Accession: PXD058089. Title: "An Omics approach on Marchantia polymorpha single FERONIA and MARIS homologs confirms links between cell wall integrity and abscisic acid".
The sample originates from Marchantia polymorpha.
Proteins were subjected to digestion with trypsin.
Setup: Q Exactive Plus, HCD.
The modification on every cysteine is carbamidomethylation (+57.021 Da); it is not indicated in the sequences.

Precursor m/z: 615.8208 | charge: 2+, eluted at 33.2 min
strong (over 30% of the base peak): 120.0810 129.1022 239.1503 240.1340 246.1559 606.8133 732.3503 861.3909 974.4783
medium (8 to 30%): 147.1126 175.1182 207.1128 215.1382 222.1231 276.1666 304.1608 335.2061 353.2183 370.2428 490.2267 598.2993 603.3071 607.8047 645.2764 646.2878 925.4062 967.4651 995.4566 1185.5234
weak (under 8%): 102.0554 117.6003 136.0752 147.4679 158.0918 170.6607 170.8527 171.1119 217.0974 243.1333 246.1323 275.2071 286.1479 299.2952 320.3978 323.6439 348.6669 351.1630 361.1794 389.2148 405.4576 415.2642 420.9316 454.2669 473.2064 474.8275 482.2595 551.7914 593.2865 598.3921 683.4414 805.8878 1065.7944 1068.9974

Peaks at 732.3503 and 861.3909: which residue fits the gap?
Here the gap is 129.0406, a match for glutamate (E) with its residue mass of 129.0426.

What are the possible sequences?
QKLEEIEDAR
Est. probability: 0.99
Competing matches: n/a

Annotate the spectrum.
mz,ion
102.0554,Imm-E
158.0918,y1-17
175.1182,y1
215.1382,internal LE-28
239.1503,b2-18
240.1340,b2-17
243.1333,internal LE
246.1559,y2
353.2183,b3-17
361.1794,y3
370.2428,b3
482.2595,b4-17
490.2267,y4
551.7914,y9^2
603.3071,y5
606.8133,precursor-18^2
732.3503,y6
861.3909,y7
967.4651,b8-18
974.4783,y8

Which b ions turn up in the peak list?
b3.

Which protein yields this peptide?
Structural maintenance of chromosomes protein (Mp_5g09700, A0AAF6BGP3), residues 237 to 246 (shared; other genes: 1).

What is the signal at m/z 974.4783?
m/z 974.4783 is labelled y8, which refers to the last 8 residues (LEEIEDAR), charge 1+.